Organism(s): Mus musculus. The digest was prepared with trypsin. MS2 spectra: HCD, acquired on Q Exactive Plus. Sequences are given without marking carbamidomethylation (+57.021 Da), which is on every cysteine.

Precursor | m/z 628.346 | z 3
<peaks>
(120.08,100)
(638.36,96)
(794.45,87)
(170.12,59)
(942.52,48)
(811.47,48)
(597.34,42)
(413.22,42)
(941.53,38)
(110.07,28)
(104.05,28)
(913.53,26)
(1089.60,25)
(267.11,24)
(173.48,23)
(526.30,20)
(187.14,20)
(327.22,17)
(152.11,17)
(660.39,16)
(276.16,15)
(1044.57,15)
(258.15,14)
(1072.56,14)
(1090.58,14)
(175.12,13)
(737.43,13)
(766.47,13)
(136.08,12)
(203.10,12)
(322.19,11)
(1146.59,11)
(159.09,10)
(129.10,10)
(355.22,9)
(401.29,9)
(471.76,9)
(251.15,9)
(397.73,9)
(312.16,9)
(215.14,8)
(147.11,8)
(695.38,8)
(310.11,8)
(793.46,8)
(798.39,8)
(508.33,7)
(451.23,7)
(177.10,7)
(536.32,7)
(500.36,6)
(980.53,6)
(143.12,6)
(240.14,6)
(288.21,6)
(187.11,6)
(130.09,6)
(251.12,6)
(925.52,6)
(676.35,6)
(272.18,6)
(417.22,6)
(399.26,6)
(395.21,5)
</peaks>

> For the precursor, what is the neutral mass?
Using (m/z − 1.00728) × 3, the mass is 1882.016 Da.

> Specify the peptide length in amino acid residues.
Number of residues: 16.

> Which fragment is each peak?
147.11: y1; 276.16: y2; 413.22: y3; 526.30: y4; 597.34: y5; 811.47: y6; 942.52: y7; 471.76: y7(2+); 1089.60: y8; 1146.59: y9; 327.22: b3; 638.36: b6; 737.43: b7; 794.45: b8; 397.73: b8(2+); 941.53: b9; 1072.56: b10; 129.10: y1-H2O; 130.09: y1-NH3; 258.15: y2-H2O; 395.21: y3-H2O; 793.46: y6-H2O; 143.12: a2; 766.47: a8; 913.53: a9; 1044.57: a10; 251.15: int. LH; 267.11: int. HE; 312.16: int. PVD; 322.19: int. ALH; 399.26: int. K[hydroxyisobutyryl]AL; 417.22: int. MK[hydroxyisobutyryl]A; 451.23: int. ALHE; 536.32: int. K[hydroxyisobutyryl]ALH; 104.05: imm(M); 110.07: imm(H); 120.08: imm(F)

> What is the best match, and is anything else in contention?
GLRPVDVGFMK[hydroxyisobutyryl]ALHEK 90%

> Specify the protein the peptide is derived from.
Septin-5 (Septin5, Q9Z2Q6), residues 166 to 181; number of other genes with the same peptide: 1.

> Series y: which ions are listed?
y1, y2, y3, y4, y5, y6, y7, y8 and y9.